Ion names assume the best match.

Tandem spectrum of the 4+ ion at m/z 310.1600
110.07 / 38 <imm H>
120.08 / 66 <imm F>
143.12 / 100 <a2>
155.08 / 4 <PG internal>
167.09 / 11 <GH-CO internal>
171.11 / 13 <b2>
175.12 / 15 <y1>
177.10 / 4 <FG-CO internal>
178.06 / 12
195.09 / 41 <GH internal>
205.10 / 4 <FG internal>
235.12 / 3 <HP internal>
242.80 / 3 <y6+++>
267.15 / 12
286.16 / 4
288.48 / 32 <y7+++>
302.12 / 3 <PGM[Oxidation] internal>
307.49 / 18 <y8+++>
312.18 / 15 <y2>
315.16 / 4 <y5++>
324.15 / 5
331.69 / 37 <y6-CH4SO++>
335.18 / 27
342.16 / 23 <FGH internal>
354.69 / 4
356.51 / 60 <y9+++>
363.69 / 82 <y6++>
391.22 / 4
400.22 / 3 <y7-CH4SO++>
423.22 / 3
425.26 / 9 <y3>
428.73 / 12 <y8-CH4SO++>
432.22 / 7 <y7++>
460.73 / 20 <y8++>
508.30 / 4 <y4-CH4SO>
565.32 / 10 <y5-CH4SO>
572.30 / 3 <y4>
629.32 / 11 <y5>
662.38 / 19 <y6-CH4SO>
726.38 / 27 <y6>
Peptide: GLFGHPGM[Oxidation]LHR
Chance of being right: 90%
Also possible: n/a
Mods: oxidation on M8
From protein: SHC-transforming protein 4 (SHC4, Q6S5L8)
Location: 17-27
Residues whose order the peaks leave open: G1-L2

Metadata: The specimen is from Homo sapiens. Fragment ions were generated by HCD.